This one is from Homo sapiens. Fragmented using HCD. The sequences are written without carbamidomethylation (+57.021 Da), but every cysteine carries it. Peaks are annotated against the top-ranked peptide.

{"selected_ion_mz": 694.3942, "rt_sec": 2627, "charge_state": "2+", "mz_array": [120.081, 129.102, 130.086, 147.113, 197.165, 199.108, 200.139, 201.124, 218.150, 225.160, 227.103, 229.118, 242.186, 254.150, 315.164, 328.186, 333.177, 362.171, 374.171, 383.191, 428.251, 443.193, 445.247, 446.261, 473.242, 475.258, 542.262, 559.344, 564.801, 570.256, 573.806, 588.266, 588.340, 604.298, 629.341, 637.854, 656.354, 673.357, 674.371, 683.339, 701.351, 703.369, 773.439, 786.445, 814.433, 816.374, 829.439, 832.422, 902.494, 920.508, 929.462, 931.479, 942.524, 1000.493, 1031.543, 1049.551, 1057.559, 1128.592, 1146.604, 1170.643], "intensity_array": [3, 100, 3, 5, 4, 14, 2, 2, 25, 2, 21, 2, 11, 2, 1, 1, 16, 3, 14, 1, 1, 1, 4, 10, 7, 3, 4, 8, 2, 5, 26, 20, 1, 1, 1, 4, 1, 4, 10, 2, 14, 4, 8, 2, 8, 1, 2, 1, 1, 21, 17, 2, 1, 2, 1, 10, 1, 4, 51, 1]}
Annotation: y(1) +K = 147.113; y(2) +A = 218.150; y(3) +N[+0.9840] = 333.177; y(4) +I = 446.261; y(5) +I = 559.344; y(6) +D = 674.371; y(7) +V = 773.439; y(8) +F = 920.508; y(9) +E = 1049.551; y(10) +P = 1146.604; y(10)++ = 573.806; y(11)++ +K = 637.854; b(2) +LK = 242.186; b(7) = 829.439; b(8) +I = 942.524; b(10) +IN[+0.9840] = 1170.643; y(1)-H2O = 129.102; y(1)-NH3 = 130.086; y(2)-H2O = 200.139; y(2)-NH3 = 201.124; y(3)-H2O = 315.164; y(4)-H2O = 428.251; y(6)-H2O = 656.354; y(8)-H2O = 902.494; y(9)-H2O = 1031.543; y(10)-H2O = 1128.592; y(10)-H2O++ = 564.801; y(11)-NH3++ = 629.341; b(2)-NH3 = 225.160; int(PE-CO) = 199.108; int(PE) = 227.103; int(DI) = 229.118; int(VDI) = 328.186; int(FVD) = 362.171; int(PEF) = 374.171; int(PEFV) = 473.242; int(FVDI) = 475.258; int(PEFVD) = 588.266; int(PEFVDI) = 701.351; immonium F = 120.081
Assignment: LKPEFVDIIN[+0.9840]AK
Est. probability: 0.99
Also possible: none
Molecular formula: C65H106N14O19; Monoisotopic mass: 1386.7759 Da; Precursor mass error: -1.5 ppm; Share of listed intensity explained: 87%; Bond coverage: 11 of 11; Species: Homo sapiens; Precursor neutral mass: 1386.774 Da